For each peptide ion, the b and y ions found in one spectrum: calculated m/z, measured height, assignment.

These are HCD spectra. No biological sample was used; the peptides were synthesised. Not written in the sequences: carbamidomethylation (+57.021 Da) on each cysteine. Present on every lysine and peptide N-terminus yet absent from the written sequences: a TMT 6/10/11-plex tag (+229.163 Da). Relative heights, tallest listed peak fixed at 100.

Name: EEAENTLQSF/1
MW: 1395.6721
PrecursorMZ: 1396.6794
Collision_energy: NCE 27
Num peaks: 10
359.213 10 b(1)
381.177 2 y(3)
488.255 17 b(2)
559.292 16 b(3)
688.335 35 b(4)
802.378 36 b(5)
903.426 67 b(6)
1016.510 85 b(7)
1144.568 100 b(8)
1231.600 47 b(9)

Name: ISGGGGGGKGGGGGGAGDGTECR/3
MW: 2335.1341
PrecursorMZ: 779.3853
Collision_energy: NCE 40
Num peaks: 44
175.119 17 y(1)
335.150 41 y(2)
343.254 30 b(1)
430.286 12 b(2)
464.192 3 y(3)
487.308 4 b(3)
544.329 5 b(4)
565.240 1 y(4)
565.340 9 b(9)^2
593.851 4 b(10)^2
601.351 4 b(5)
604.241 3 y(14)^2
622.261 100 y(5)
622.362 5 b(11)^2
650.872 5 b(12)^2
658.372 4 b(6)
679.383 4 b(13)^2
707.894 5 b(14)^2
715.394 3 b(7)
736.405 11 b(15)^2
737.288 3 y(6)
771.923 7 b(16)^2
772.415 8 b(8)
782.870 2 y(15)^2
794.310 5 y(7)
800.434 4 b(17)^2
811.381 4 y(16)^2
839.892 3 y(17)^2
857.947 32 b(18)^2
865.347 3 y(8)
868.403 3 y(18)^2
886.458 6 b(19)^2
896.913 3 y(19)^2
922.368 3 y(9)
925.424 5 y(20)^2
936.982 4 b(20)^2
953.935 8 y(21)^2
997.451 30 y(22)^2
1001.503 6 b(21)^2
1036.411 5 y(11)
1081.518 9 b(22)^2
1093.433 5 y(12)
1150.454 7 y(13)
1207.476 13 y(14)

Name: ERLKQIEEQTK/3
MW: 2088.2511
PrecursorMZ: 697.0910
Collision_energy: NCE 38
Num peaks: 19
359.213 19 b(1)
376.276 95 y(1)
477.323 62 y(2)
493.332 16 b(4)^2
515.314 14 b(2)
557.361 47 b(5)^2
605.382 73 y(3)
613.903 24 b(6)^2
678.424 100 b(7)^2
731.438 15 y(8)^2
734.425 89 y(4)
742.945 77 b(8)^2
787.980 30 y(9)^2
806.975 43 b(9)^2
857.499 15 b(10)^2
863.467 37 y(5)
866.030 23 y(10)^2
976.551 23 y(6)
1104.610 14 y(7)

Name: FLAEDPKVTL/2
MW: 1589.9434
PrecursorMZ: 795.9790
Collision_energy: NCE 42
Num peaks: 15
233.150 1 y(2)
377.239 97 b(1)
490.323 48 b(2)
561.360 31 b(3)
630.374 18 b(7)^2
679.908 4 b(8)^2
689.476 8 y(4)
690.402 23 b(4)
730.432 1 b(9)^2
786.529 96 y(5)
805.429 100 b(5)
901.556 5 y(6)
1030.598 3 y(7)
1101.635 5 y(8)
1214.719 2 y(9)

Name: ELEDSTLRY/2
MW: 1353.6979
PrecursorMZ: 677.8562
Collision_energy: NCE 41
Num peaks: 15
182.081 7 y(1)
338.182 8 y(2)
359.213 52 b(1)
451.266 6 y(3)
472.297 31 b(2)
552.314 4 y(4)
587.319 9 b(8)^2
601.339 38 b(3)
639.346 65 y(5)
716.366 100 b(4)
754.373 16 y(6)
803.398 44 b(5)
883.416 7 y(7)
904.446 28 b(6)
996.500 19 y(8)

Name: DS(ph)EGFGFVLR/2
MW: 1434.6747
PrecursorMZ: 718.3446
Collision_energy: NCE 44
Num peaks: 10
175.119 100 y(1)
288.203 21 y(2)
345.197 47 b(1)
387.271 8 y(3)
591.361 10 y(5)
698.260 11 b(4)
738.430 7 y(6)
795.451 25 y(7)
902.349 7 b(6)
924.494 7 y(8)

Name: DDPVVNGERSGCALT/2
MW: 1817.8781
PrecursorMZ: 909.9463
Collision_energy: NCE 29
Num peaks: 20
345.197 16 b(1)
460.224 100 b(2)
557.277 2 b(3)
606.315 3 b(9)^2
649.831 2 b(10)^2
656.345 7 b(4)
678.341 1 b(11)^2
755.414 7 b(5)
758.357 4 b(12)^2
764.372 4 y(7)
793.875 9 b(13)^2
850.417 19 b(14)^2
869.457 3 b(6)
926.478 1 b(7)
950.436 3 y(9)
1055.521 3 b(8)
1064.479 5 y(10)
1163.547 3 y(11)
1359.669 46 y(13)
1474.695 6 y(14)